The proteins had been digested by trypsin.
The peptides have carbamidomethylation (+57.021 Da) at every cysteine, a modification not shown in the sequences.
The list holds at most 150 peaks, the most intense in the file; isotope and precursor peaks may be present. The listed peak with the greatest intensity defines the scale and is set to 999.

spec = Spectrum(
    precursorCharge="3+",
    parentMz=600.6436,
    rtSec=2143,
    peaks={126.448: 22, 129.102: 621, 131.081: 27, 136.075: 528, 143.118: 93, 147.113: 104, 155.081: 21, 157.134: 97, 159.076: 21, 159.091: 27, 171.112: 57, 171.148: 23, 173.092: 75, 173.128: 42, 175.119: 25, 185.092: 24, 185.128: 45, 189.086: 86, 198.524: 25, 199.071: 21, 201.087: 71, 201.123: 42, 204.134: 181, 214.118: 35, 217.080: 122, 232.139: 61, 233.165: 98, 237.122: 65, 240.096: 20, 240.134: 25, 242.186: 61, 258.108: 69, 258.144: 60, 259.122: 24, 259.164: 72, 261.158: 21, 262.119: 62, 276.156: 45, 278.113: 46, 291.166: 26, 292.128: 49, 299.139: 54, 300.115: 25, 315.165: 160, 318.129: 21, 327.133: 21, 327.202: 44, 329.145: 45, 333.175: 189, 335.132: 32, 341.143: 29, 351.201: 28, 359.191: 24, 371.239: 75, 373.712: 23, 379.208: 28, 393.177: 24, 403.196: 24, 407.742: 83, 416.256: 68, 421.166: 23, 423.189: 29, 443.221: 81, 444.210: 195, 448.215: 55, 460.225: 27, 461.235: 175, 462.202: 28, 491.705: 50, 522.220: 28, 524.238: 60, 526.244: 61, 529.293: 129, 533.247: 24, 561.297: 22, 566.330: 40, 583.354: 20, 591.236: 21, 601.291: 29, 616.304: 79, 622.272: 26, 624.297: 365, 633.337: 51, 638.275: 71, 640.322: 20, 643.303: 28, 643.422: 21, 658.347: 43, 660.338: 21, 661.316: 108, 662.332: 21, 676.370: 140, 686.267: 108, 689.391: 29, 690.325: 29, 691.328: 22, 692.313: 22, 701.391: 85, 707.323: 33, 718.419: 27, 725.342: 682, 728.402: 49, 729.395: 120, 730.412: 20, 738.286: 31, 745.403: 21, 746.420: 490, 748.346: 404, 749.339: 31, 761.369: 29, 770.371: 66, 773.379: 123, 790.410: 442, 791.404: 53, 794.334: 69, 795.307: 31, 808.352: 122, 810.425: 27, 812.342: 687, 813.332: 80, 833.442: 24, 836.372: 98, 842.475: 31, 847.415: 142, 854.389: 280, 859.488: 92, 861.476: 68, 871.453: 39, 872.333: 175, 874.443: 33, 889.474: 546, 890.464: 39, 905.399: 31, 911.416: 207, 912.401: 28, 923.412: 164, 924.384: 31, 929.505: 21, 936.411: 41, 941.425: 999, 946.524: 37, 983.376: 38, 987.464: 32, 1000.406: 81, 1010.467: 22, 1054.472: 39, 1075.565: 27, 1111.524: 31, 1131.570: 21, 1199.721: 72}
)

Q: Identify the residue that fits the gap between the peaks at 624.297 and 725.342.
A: Here the gap is 101.045, a match for threonine (T) with its residue mass of 101.048.

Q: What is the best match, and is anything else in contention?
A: IKGLYNGLSETYQEGK 0.99

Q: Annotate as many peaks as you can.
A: 129.102 y1-H2O, 136.075 imm. Y, 143.118 int GL-CO, 147.113 y1, 171.112 int GL, 173.128 int LS-CO, 189.086 int SE-CO, 199.071 int SE-H2O, 201.123 int LS, 204.134 y2, 217.080 int SE, 240.096 int QE-H2O, 240.134 int GLS-H2O, 242.186 b2, 258.108 int QE, 258.144 int GLS, 278.113 int YN, 292.128 int YQ, 315.165 y3-H2O, 318.129 int SET, 333.175 y3, 335.132 int YNG, 373.712 b7++, 393.177 int TYQ, 443.221 y4-H2O, 444.210 y4-NH3, 448.215 int GLYN, 461.235 y4, 462.202 y8-H2O++, 522.220 int ETYQ, 529.293 b10-H2O++, 624.297 y5, 689.391 b6, 707.323 y6-H2O, 718.419 a7, 725.342 y6, 728.402 b7-H2O, 729.395 b7-NH3, 746.420 b7, 836.372 y7-H2O, 842.475 b8-NH3, 854.389 y7, 859.488 b8, 923.412 y8-H2O, 924.384 y8-NH3, 929.505 b9-NH3, 941.425 y8, 946.524 b9, 1075.565 b10, 1111.524 y10
Another precursor seems to contribute: KTGLEFNVVSSNTM(+15.99)EK (3+, m/z 600.63): 276.156 y2, 423.189 y3, 524.238 y4, 676.370 b6, 790.410 b7, 812.342 y7, 889.474 b8, 911.416 y8